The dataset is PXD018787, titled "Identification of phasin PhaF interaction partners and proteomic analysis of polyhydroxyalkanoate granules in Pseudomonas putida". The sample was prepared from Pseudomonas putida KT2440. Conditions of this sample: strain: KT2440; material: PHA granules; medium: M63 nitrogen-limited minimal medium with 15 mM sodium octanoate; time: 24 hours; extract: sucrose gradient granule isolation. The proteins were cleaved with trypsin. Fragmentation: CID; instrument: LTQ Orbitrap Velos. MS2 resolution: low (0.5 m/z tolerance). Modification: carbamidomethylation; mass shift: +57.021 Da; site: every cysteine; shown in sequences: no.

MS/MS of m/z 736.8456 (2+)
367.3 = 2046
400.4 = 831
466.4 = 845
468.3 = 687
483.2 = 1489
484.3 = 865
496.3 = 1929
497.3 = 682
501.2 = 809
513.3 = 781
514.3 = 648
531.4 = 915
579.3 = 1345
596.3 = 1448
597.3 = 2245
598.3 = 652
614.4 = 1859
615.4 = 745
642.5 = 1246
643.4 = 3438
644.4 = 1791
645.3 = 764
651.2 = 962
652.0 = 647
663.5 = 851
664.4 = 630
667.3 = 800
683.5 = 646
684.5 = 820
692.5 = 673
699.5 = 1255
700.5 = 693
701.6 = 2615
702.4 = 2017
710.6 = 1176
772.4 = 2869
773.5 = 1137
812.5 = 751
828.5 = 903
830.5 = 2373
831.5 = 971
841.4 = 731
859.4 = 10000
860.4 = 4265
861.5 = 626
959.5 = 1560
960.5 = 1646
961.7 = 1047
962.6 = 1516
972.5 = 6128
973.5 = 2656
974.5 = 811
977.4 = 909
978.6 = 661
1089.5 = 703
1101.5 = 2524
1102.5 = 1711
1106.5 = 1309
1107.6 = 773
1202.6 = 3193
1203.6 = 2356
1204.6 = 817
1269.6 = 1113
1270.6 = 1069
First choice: GNVTELSEFEYGK (0.99)
Modifications: none
Elemental formula: C65H97N15O24
Error: -4.4 ppm
Cleavages seen: 9 of 12
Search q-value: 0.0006
Source protein: Uncharacterized protein (PP_3699, Q88GM2)
Protein positions: 317-329
Neutral mass: 1471.677 Da
Residues whose order the peaks leave open: G1-V3, G12-K13
Explained peaks: 367.3 [y3], 483.2 [b5-H2O], 496.3 [y4], 497.3 [y4 13C], 501.2 [b5], 596.3 [b6-H2O], 597.3 [b6-NH3], 598.3 [b6-NH3 13C], 614.4 [b6], 615.4 [b6 13C], 643.4 [y5], 644.4 [y5 13C], 683.5 [b7-H2O], 772.4 [y6], 773.5 [y6 13C], 812.5 [b8-H2O], 830.5 [b8], 831.5 [b8 13C], 841.4 [y7-H2O], 859.4 [y7], 860.4 [y7 13C], 959.5 [b9-H2O], 960.5 [b9-NH3], 972.5 [y8], 973.5 [y8 13C], 977.4 [b9], 978.6 [b9 13C], 1089.5 [b10-NH3], 1101.5 [y9], 1102.5 [y9 13C], 1106.5 [b10], 1107.6 [b10 13C], 1202.6 [y10], 1203.6 [y10 13C], 1269.6 [b11], 1270.6 [b11 13C]